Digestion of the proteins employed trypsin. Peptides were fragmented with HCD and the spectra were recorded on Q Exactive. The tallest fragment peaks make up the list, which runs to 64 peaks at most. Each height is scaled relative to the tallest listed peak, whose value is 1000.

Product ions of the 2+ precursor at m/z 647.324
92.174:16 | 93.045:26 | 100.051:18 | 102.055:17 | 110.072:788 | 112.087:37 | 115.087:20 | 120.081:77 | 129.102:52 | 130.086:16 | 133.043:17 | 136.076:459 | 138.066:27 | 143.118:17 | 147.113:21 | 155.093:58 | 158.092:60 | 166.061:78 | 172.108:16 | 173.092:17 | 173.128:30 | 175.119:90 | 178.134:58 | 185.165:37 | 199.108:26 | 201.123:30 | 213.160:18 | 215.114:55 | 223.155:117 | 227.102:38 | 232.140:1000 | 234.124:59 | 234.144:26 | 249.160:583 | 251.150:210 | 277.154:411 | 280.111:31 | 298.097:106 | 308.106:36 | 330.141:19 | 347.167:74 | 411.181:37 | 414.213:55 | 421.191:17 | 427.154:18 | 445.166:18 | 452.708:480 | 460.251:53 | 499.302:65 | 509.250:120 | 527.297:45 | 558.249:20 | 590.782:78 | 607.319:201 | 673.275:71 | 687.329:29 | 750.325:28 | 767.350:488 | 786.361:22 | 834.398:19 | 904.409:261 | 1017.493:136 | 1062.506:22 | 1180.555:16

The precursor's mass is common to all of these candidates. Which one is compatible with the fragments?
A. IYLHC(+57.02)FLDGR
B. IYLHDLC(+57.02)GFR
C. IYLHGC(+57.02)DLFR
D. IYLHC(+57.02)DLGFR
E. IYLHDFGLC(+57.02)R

A

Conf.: 99%
Ion assignments: 175.119 = y1, 232.140 = y2, 347.167 = y3, 460.251 = y4, 607.319 = y5, 767.350 = y6, 904.409 = y7, 452.708 = y7++, 1017.493 = y8, 509.250 = y8++, 1180.555 = y9, 590.782 = y9++, 277.154 = b2, 527.297 = b4, 687.329 = b5, 834.398 = b6, 1062.506 = b8, 158.092 = y1-NH3, 215.114 = y2-NH3, 330.141 = y3-NH3, 750.325 = y6-NH3, 249.160 = a2, 499.302 = a4, 223.155 = int(LH-CO), 251.150 = int(LH), 280.111 = int(C(+57.02)F-CO), 298.097 = int(HC(+57.02)), 308.106 = int(C(+57.02)F), 411.181 = int(LHC(+57.02)), 414.213 = int(YLH), 421.191 = int(C(+57.02)FL), 445.166 = int(HC(+57.02)F), 558.249 = int(LHC(+57.02)F), 110.072 = H immonium, 112.087 = R-NH3 immonium, 120.081 = F immonium, 133.043 = C(cam) immonium, 136.076 = Y immonium